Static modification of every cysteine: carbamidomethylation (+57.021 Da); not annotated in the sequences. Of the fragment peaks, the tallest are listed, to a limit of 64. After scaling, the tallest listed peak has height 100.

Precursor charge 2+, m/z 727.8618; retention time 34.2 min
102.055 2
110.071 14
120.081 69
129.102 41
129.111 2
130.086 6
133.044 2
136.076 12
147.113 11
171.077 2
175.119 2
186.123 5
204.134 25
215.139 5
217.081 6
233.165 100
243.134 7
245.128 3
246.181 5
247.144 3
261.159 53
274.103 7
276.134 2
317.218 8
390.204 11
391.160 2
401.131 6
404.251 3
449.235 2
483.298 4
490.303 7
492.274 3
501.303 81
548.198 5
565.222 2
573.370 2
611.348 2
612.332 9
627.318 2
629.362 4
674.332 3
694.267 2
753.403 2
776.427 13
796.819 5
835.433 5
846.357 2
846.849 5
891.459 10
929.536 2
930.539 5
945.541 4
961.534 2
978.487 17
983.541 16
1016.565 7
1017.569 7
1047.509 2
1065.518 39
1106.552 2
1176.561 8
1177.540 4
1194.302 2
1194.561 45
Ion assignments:
mz,ion
147.113,y1 +K
204.134,y2 +G
317.218,y3 +I
404.251,y4 +S
501.303,y5 +P
629.362,y6 +Q
776.427,y7 +F
891.459,y8 +D
978.487,y9 +S
1065.518,y10 +S
1194.561,y11 +E
261.159,b2 +FL
390.204,b3 +E
129.102,y1-H2O
130.086,y1-NH3
186.123,y2-H2O
611.348,y6-H2O
612.332,y6-NH3
1047.509,y10-H2O
1176.561,y11-H2O
1177.540,y11-NH3
233.165,a2
215.139,int LE-CO
217.081,int ES
243.134,int LE
276.134,int FQ
391.160,int DFQ
102.055,immonium E
120.081,immonium F
Peptide candidates:
#1 FLESSDFQPSIGK (prob. 0.99)
Mods: none; Calculated mass: 1453.7089 Da; Intensity explained: 79%; From protein: Serine/threonine protein phosphatase 2A regulatory subunit (NEZAVI_LOCUS3924, A0A9P0EB25); Protein positions: 153-165; Neutral mass: 1453.709 Da; Residues the ladder does not order: F1-L2

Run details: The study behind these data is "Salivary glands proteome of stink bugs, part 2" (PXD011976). Sample species: Nezara viridula. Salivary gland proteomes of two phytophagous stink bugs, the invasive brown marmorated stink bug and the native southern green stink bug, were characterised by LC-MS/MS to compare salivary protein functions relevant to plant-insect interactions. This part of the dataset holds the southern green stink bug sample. Cleavage enzyme: trypsin. The instrument in this experiment was Q Exactive Plus.